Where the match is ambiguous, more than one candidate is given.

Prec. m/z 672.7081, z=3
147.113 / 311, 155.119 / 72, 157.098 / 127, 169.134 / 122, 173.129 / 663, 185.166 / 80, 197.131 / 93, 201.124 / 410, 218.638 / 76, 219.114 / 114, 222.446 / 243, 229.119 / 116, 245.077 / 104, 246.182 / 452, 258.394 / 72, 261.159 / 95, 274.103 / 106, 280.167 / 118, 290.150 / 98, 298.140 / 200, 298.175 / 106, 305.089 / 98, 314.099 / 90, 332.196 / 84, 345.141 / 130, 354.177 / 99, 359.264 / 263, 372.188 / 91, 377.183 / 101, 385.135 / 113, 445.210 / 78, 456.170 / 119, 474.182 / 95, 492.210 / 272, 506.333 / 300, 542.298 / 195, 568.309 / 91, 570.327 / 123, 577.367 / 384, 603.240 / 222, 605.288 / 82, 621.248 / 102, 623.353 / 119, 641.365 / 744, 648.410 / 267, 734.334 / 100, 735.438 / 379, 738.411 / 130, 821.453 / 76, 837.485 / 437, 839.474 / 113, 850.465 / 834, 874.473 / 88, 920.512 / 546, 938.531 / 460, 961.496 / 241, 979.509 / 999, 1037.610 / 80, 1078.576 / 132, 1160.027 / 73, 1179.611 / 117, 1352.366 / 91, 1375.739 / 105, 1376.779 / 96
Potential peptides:
#1 VGLGDKAPVTVEDSAAFIVK	0.99
Intensity explained: 75% | Bond coverage: 15 of 19 | From protein: NAD(P)-binding protein (SMACR_12125, A0A8S9A100) | Position in protein: 210-229 | Observed mass: 2015.102 Da | Residues the ladder does not order: V1-G2, L3-K6
Ion assignments:
147.113 y1
157.098 b2
173.129 int. VT-CO
201.124 int. VT
219.114 int. AF
229.119 int. VE
245.077 int. ED
246.182 y2
261.159 int. FI
274.103 int. DSA
280.167 int. PVT-H2O
290.150 int. AAF
298.175 int. PVT
332.196 int. AFI
345.141 int. DSAA
359.264 y3
372.188 int. GDKA
377.183 int. SAAF
506.333 y4
570.327 b6
577.367 y5
623.353 b7-H2O
641.365 b7
648.410 y6
735.438 y7
738.411 b8
837.485 b9
850.465 y8
920.512 b10-H2O
938.531 b10
961.496 y9-H2O
979.509 y9
1037.610 b11
1078.576 y10
1179.611 y11
1375.739 y13

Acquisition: The origin of the sample is Sordaria macrospora. Recorded for this sample: genotype: wild type; medium: SWG medium. For digestion, trypsin was used. The peptide ions were fragmented by HCD; the mass spectrometer was Q Exactive HF.